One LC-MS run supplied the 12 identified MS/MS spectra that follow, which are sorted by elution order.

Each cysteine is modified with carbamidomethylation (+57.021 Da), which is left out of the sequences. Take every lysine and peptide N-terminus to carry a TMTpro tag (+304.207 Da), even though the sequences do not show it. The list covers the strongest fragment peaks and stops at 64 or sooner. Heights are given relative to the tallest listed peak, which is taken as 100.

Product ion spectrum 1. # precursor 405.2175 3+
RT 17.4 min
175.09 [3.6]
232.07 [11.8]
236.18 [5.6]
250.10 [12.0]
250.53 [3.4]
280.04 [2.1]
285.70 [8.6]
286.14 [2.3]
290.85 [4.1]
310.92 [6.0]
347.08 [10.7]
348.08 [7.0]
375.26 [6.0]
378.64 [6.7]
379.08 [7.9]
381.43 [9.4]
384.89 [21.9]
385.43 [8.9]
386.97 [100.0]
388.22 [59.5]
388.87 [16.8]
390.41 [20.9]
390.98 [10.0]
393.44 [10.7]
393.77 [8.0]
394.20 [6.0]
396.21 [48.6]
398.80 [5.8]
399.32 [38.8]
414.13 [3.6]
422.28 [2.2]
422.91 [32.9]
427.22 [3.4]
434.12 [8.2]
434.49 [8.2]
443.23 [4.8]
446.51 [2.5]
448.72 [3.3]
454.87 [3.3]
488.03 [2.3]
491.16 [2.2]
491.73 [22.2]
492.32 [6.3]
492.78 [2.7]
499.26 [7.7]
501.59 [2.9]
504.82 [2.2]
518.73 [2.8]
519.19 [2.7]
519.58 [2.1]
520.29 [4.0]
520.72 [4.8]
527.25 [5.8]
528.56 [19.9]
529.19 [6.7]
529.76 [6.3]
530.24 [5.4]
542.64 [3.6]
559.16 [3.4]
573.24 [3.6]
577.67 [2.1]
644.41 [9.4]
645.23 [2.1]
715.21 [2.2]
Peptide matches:
- RGHPDDGR	probable
Chemical formula: C43[13C]7H81N17[15N]2O16 | Explained intensity: 15% | Protein: HTH-type transcriptional regulator ywaE (KY5_2593c, A0A291Q7B4) | Protein's organism: Streptomyces formicae
Marked peaks:
175.09,y1
232.07,y2
347.08,y3
399.32,precursor-H2O+++
434.12,b5++
491.73,b6++
559.16,y5

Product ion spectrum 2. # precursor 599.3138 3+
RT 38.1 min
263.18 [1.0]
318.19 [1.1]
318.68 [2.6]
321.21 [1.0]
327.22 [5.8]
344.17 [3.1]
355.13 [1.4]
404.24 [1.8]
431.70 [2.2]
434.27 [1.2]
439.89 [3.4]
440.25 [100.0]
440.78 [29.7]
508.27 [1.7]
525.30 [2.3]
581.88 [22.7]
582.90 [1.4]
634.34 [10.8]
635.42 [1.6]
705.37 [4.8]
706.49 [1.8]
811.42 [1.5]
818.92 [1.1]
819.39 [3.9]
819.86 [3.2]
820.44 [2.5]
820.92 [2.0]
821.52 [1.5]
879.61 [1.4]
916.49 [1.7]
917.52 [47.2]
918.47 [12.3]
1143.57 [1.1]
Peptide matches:
- EAEAPDPEQPPRR	confident
Chemical formula: C70[13C]7H123N21[15N]2O26 | Explained intensity: 75% | Protein: Inosine-5'-monophosphate dehydrogenase (KY5_7545, A0A291QM70) | Protein's organism: Streptomyces formicae
Marked peaks:
327.22,y5++
434.27,b1
440.25,y7++
525.30,y4
581.88,y10++
634.34,b3
705.37,b4
706.49,b4 isotope
917.52,b6
918.47,b6 isotope
1143.57,b8

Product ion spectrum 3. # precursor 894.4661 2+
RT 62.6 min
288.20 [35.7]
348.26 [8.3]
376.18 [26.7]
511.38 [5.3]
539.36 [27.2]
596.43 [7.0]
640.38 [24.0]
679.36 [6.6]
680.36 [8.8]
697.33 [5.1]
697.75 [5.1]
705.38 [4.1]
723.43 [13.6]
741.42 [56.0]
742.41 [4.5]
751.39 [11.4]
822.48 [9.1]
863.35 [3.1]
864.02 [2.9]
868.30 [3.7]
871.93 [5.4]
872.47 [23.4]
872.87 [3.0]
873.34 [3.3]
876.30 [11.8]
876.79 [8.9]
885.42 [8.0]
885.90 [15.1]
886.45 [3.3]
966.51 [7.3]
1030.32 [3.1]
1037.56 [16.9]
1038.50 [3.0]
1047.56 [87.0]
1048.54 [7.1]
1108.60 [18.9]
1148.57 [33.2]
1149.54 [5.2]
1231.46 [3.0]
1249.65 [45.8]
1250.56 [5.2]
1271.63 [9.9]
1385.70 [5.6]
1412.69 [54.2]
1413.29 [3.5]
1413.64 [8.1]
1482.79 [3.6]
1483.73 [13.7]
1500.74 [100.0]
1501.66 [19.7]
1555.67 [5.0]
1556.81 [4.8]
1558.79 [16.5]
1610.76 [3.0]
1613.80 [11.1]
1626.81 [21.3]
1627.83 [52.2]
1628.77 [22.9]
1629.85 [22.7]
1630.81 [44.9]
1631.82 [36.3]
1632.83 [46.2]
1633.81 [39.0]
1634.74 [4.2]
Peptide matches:
- AYTTPQAAYNDLR	confident
Chemical formula: C73[13C]7H123N19[15N]2O25 | Explained intensity: 60% | Protein: Dipeptide-binding ABC transporter, periplasmic substrate-binding component (KY5_5211, A0A291QEU3) | Protein's organism: Streptomyces formicae
Marked peaks:
288.20,y2
348.26,a1
376.18,b1 or y6++
511.38,a2
539.36,b2
640.38,b3
680.36,y5
723.43,b4-H2O
741.42,b4
742.41,b4 isotope
751.39,y6
822.48,y7
885.42,precursor-H2O++
966.51,b6
1037.56,b7
1038.50,b7 isotope
1047.56,y9
1048.54,y9 isotope
1108.60,b8
1148.57,y10
1149.54,y10 isotope
1249.65,y11
1250.56,y11 isotope
1271.63,b9
1385.70,b10
1412.69,y12
1482.79,b11-H2O
1483.73,b11-NH3
1500.74,b11
1501.66,b11 isotope
1613.80,b12

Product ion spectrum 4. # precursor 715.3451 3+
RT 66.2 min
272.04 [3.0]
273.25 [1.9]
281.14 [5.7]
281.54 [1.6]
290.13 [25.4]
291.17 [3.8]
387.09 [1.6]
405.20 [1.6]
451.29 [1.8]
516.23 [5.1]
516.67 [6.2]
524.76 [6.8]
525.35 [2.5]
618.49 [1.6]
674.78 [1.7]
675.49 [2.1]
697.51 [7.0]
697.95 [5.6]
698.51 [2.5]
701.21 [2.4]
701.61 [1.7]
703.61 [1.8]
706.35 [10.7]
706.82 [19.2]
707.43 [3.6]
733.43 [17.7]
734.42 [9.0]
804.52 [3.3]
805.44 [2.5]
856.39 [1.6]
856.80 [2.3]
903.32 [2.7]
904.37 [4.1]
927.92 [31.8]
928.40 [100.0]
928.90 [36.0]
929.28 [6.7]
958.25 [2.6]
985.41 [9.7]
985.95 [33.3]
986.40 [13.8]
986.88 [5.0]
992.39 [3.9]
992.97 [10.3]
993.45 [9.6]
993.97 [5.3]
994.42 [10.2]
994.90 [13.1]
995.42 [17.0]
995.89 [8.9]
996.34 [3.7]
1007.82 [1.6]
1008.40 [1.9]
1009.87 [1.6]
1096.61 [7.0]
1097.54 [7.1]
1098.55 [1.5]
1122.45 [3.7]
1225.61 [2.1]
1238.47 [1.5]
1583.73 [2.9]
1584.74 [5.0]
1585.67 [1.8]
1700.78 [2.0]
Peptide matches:
- EALDAYEQPFDRDDR	confident
Chemical formula: C86[13C]7H139N23[15N]2O33 | Explained intensity: 44% | Protein: Putative DNA-binding protein (KY5_1438c, A0A291Q4M8) | Protein's organism: Streptomyces formicae
Marked peaks:
281.14,y4++
290.13,y2
405.20,y3
524.76,y8++
618.49,b3
697.51,y11-H2O++
706.35,y11++
733.43,b4
734.42,b4 isotope
804.52,b5
903.32,y7-NH3
928.40,b13++
985.95,b14++
1096.61,b7
1583.73,b11

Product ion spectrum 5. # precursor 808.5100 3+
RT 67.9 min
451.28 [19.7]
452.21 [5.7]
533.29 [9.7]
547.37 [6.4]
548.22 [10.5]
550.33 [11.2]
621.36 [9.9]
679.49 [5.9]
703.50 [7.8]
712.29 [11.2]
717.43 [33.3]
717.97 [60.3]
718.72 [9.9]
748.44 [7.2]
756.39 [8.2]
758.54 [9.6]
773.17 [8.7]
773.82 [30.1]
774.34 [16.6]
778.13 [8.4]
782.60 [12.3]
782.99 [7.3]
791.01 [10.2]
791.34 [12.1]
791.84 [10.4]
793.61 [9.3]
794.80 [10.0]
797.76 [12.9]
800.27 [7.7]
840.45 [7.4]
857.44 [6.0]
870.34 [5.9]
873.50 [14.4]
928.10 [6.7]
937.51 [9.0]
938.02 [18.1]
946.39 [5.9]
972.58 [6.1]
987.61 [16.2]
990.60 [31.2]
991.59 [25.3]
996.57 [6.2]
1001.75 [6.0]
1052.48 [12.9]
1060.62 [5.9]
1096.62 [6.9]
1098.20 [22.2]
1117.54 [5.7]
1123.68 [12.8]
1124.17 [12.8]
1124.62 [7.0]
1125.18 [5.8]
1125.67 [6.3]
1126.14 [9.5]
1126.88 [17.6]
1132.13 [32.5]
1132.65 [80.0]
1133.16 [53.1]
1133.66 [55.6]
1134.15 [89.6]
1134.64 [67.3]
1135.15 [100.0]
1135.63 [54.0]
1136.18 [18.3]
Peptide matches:
- RALENIKPTLEVK	probable
Chemical formula: C91[13C]21H194N22[15N]6O29 | Explained intensity: 15% | Protein: Small ribosomal subunit protein uS7 (rpsG, A0A291QDM7) | Protein's organism: Streptomyces formicae
Marked peaks:
451.28,y1
452.21,y1 isotope
533.29,y2-NH3
550.33,y2
679.49,y3
712.29,y7++
717.43,b7++
756.39,b4-H2O
774.34,b4 or y4-H2O
873.50,b10++
937.51,b11++ or y11-H2O++
972.58,y6-H2O
990.60,y6
1001.75,b6

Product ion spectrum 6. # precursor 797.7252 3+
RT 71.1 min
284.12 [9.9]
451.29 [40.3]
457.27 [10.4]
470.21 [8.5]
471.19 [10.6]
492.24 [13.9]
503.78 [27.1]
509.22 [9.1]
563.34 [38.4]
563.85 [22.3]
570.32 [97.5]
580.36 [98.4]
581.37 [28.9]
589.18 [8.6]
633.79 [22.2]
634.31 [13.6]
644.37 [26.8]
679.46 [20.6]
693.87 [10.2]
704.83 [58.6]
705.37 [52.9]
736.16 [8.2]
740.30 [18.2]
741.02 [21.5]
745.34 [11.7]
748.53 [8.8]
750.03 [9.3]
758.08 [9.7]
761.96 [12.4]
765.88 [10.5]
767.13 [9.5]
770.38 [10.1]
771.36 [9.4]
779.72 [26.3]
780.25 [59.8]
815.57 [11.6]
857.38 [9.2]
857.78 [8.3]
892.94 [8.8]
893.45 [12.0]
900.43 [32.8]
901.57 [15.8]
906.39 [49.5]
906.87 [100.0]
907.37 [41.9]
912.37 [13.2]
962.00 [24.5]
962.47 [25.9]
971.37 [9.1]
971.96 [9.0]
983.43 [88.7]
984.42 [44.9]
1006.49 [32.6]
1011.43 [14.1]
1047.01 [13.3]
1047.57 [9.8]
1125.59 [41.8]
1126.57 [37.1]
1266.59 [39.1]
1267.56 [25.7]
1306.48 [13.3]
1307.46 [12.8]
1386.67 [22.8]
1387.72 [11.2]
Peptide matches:
- AEDYEAPDAPQPTLADLDR	probable
Chemical formula: C97[13C]7H160N24[15N]2O38 | Explained intensity: 30% | Protein: histidine kinase (KY5_4261, A0A291QC45) | Protein's organism: Streptomyces formicae
Marked peaks:
563.34,y10++
589.18,y5
633.79,b9++
704.83,y13++
740.30,y14++
892.94,b14-H2O++
900.43,y8
901.57,y8 isotope
912.37,b5
983.43,b6
984.42,b6 isotope
1125.59,y10
1126.57,y10 isotope
1266.59,b9
1267.56,b9 isotope

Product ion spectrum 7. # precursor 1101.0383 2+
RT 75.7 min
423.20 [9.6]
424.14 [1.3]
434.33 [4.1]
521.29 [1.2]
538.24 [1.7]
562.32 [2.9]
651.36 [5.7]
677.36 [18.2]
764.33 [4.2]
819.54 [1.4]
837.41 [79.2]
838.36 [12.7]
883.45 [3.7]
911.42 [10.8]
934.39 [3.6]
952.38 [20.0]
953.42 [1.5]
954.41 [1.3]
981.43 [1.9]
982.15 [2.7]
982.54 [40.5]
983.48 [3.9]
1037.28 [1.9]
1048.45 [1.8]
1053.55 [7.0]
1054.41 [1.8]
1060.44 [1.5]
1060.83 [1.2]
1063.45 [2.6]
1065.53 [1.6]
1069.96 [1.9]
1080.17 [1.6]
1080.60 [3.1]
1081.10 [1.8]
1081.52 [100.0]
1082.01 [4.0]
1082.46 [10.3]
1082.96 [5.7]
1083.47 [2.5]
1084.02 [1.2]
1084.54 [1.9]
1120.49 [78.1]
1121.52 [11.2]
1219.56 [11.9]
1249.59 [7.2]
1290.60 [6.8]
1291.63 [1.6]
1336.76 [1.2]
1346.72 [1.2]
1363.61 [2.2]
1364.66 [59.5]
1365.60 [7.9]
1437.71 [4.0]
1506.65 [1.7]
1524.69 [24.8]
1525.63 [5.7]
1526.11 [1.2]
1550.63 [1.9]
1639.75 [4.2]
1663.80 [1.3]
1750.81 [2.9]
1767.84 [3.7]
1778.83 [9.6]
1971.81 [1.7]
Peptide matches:
- EQDSFAVPADGELDFTR	confident
Chemical formula: C90[13C]7H146N22[15N]2O34 | Explained intensity: 90% | Protein: Copper metallochaperone (KY5_3982, A0A291QB11) | Protein's organism: Streptomyces formicae
Marked peaks:
423.20,y3
424.14,y3 isotope
434.33,b1
538.24,y4
562.32,b2
651.36,y5
677.36,b3
764.33,b4
837.41,y7
838.36,y7 isotope
883.45,a5
911.42,b5
934.39,y8-H2O
952.38,y8
953.42,y8 isotope
982.54,b6
983.48,b6 isotope
1053.55,a7
1063.45,b7-H2O
1081.52,b7
1120.49,y10
1121.52,y10 isotope
1219.56,y11
1249.59,b9
1290.60,y12
1291.63,y12 isotope
1364.66,b10
1365.60,b10 isotope
1437.71,y13
1506.65,y14-H2O
1524.69,y14
1525.63,y14 isotope
1639.75,y15
1663.80,b13
1767.84,y16
1778.83,b14

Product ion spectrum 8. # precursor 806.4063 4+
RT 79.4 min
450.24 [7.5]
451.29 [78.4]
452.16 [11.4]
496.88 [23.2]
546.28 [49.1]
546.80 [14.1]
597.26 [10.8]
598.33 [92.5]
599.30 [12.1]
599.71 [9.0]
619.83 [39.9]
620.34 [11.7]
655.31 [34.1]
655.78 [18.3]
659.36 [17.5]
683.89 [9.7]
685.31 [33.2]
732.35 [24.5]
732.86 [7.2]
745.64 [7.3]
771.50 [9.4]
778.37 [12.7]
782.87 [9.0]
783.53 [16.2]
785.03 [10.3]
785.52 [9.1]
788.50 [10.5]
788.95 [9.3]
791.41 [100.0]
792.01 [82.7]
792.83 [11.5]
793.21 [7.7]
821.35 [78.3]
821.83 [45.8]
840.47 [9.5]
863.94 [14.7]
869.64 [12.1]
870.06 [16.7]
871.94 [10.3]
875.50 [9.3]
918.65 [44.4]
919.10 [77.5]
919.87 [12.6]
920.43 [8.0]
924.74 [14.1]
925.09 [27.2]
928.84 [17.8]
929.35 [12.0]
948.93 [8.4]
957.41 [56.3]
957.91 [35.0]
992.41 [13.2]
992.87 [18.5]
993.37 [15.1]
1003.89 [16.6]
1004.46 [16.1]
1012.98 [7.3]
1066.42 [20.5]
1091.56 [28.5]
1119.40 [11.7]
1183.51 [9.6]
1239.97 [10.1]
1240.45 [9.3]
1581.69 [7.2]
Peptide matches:
- ALNEPYVFAGNTPCSVDDQGGQFK	confident
Chemical formula: C130[13C]14H218N32[15N]4O45S | Explained intensity: 50% | Protein: Signal peptidase I (KY5_5782, A0A291QG76) | Protein's organism: Streptomyces formicae
Marked peaks:
451.29,y1
452.16,y1 isotope
496.88,b6++
546.28,b7++
598.33,y2
599.30,y2 isotope
619.83,b8++
655.31,b9++
732.35,b4
783.53,y4
791.41,b12++
821.35,y12++
840.47,y5
871.94,y13++
928.84,y14++
957.41,y15++
992.41,b6
992.87,y16++
1012.98,b16++
1066.42,y17++ or y7-NH3
1091.56,b7
1581.69,b12

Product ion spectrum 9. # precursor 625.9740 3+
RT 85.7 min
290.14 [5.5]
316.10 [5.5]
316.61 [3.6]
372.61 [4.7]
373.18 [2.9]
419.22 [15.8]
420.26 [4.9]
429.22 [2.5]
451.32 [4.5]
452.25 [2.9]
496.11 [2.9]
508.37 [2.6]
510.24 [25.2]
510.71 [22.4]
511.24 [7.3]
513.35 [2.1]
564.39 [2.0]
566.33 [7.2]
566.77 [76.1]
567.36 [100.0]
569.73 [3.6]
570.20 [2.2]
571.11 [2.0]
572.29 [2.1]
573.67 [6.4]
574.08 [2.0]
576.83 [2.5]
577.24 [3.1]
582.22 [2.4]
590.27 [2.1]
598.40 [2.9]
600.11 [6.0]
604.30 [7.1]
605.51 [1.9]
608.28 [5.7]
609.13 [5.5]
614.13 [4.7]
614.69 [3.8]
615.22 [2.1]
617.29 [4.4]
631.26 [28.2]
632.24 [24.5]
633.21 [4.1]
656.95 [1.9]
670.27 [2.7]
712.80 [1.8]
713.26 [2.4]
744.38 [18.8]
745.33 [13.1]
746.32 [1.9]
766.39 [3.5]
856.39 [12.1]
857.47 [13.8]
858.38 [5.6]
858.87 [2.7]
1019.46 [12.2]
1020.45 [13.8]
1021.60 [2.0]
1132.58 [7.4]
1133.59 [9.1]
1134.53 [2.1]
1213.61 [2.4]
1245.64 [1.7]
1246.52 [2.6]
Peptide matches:
- SYDWYLLPDEDR	confident
Chemical formula: C80[13C]7H123N17[15N]2O27 | Explained intensity: 45% | Protein: Coproheme decarboxylase (chdC, A0A291QIC1) | Protein's organism: Streptomyces formicae
Marked peaks:
290.14,y2
316.10,y5++
372.61,y6++
419.22,y3
429.22,y7++
510.71,y8++
566.77,b6++
631.26,y5
670.27,b3
744.38,y6
856.39,b4
857.47,y7
858.38,y7 isotope
1019.46,b5
1020.45,y8
1021.60,y8 isotope
1132.58,b6
1245.64,b7

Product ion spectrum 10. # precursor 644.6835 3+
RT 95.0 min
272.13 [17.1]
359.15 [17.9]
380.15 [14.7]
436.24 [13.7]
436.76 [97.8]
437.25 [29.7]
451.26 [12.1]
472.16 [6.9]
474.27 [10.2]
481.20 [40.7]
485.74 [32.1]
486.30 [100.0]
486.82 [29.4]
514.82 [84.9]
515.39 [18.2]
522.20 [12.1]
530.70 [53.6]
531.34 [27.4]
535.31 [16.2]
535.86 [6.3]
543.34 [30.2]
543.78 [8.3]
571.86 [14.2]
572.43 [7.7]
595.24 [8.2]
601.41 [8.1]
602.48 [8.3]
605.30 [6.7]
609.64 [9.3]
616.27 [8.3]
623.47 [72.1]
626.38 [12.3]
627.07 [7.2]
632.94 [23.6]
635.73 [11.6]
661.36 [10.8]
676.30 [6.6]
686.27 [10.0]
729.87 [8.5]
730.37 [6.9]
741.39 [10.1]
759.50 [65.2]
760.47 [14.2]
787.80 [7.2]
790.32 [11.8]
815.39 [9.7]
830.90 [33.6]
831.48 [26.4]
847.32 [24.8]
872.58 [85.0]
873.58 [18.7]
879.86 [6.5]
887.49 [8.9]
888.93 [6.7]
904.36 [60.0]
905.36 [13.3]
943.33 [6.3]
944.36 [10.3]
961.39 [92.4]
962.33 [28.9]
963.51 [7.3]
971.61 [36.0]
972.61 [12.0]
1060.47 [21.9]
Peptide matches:
- ILDIIVGGGNDSDSPR	confident
Chemical formula: C76[13C]7H139N21[15N]2O29 | Explained intensity: 51% | Protein: eCIS core domain-containing protein (KY5_0785, A0A291Q2Q6) | Protein's organism: Streptomyces formicae
Marked peaks:
272.13,y2
359.15,y3
472.16,y10-H2O++
474.27,y4
481.20,y10++
530.70,y11++
531.34,b2
543.34,b8++
571.86,b9++
676.30,y6
729.87,b12++
741.39,b4-H2O
759.50,b4
760.47,b4 isotope
790.32,y7
830.90,b14++
847.32,y8
872.58,b5
873.58,b5 isotope
904.36,y9
905.36,y9 isotope
943.33,y10-H2O
944.36,y10-NH3
961.39,y10
962.33,y10 isotope
971.61,b6
972.61,b6 isotope
1060.47,y11

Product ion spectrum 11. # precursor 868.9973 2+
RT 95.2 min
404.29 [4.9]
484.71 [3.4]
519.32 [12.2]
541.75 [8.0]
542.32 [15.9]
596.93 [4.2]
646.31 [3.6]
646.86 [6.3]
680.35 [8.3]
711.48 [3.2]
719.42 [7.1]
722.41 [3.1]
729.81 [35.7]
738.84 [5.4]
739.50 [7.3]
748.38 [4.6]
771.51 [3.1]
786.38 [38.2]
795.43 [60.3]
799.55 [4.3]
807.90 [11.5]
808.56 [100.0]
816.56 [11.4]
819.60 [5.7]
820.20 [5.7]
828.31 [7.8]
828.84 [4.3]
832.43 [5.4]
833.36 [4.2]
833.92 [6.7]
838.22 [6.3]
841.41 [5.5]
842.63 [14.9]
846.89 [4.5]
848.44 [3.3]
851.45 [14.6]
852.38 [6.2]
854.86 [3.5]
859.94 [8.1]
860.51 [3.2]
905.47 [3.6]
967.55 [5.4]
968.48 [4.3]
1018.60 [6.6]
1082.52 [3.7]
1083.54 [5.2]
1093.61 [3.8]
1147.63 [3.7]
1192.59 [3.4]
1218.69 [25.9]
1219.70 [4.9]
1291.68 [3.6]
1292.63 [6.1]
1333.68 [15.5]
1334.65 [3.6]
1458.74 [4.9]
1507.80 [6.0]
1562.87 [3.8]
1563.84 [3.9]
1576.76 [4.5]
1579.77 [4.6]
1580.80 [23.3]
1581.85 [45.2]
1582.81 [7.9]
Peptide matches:
- VDAELFNVTGLVR	probable
Chemical formula: C72[13C]7H130N18[15N]2O23 | Explained intensity: 17% | Protein: Peptidase S8 and S53, subtilisin, kexin, sedolisin (KY5_6385, A0A291QIX2) | Protein's organism: Streptomyces formicae
Marked peaks:
404.29,b1
519.32,b2
719.42,b4
832.43,b5
859.94,precursor-H2O++
905.47,y8
1018.60,y9
1093.61,b7
1147.63,y10
1192.59,b8
1218.69,y11
1219.70,y11 isotope
1333.68,y12
1334.65,y12 isotope
1562.87,b12
1563.84,b12 isotope

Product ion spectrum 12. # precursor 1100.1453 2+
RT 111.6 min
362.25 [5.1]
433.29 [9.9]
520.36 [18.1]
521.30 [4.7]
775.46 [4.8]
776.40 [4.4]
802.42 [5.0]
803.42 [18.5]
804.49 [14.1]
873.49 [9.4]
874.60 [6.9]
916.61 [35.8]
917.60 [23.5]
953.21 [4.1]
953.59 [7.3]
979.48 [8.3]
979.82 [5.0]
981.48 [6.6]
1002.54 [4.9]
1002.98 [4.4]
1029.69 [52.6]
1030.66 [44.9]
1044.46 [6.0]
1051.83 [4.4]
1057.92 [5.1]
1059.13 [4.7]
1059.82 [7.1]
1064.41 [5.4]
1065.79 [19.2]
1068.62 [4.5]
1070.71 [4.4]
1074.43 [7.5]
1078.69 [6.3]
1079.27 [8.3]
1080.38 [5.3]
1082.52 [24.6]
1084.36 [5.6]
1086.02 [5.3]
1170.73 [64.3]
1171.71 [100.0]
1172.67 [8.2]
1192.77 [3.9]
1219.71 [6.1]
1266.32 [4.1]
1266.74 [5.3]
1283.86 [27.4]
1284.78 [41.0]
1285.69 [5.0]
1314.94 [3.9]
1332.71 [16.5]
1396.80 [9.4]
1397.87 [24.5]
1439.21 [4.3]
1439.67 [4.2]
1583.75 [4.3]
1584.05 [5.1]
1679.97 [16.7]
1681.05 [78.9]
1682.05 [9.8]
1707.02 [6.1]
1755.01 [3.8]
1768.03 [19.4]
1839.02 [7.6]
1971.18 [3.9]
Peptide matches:
- GASPWLLPTVATAALSLAR	probable
Chemical formula: C95[13C]7H168N24[15N]2O27 | Explained intensity: 37% | Protein: Phosphatidylserine decarboxylase proenzyme (psd, A0A291QJ23) | Protein's organism: Streptomyces formicae
Marked peaks:
362.25,b1
433.29,b2
520.36,b3
521.30,b3 isotope
775.46,a5
802.42,y8
803.42,b5
873.49,y9
916.61,b6
917.60,b6 isotope
1029.69,b7
1170.73,y12
1266.74,y13-NH3
1283.86,y13
1396.80,y14
1397.87,b11
1679.97,y16

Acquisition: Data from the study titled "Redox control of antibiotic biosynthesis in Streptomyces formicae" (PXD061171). The sample is from Streptomyces formicae. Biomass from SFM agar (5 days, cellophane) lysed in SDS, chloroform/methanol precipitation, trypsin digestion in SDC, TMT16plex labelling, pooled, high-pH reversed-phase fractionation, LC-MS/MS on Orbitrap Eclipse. The digestion used trypsin. Which instrument and fragmentation? Orbitrap Eclipse and CID. MS2 resolution: low (0.5 m/z tolerance).